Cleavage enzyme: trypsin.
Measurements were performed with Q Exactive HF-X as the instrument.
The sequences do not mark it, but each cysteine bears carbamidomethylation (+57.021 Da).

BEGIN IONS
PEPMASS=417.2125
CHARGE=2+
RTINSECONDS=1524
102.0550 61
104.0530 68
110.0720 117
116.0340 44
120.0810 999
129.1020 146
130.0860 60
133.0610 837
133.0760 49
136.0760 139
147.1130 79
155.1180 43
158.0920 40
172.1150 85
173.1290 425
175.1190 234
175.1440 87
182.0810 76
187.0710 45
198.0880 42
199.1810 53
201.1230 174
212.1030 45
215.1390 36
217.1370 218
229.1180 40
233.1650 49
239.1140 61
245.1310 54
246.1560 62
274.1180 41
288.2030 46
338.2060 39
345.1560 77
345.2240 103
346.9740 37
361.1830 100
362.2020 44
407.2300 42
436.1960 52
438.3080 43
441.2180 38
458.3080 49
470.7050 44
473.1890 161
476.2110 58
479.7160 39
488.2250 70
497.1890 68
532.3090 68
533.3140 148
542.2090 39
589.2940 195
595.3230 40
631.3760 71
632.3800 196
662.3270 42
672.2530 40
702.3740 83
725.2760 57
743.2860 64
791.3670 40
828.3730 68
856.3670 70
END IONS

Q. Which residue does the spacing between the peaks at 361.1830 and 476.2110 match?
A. The distance between the peaks is 115.0280, which fits the residue mass of aspartate (D), 115.0269.

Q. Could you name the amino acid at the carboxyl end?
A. Arginine (R).

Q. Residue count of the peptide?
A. It contains 7 residues.

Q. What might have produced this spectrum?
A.
  MLLDEGR (99%)

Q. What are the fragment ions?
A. 102.06: imm(E) | 104.05: imm(M) | 158.09: y1-NH3 | 175.12: y1 | 217.14: a2 | 245.13: b2 | 361.18: y3 | 476.21: y4 | 589.29: y5 | 702.37: y6

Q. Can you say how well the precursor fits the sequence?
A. Error -1.0 ppm vs. calculated m/z 417.2129.

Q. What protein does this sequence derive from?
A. NADH-quinone oxidoreductase subunit G (nuoG, P9WIV9, Mycobacterium tuberculosis), residues 713 to 719.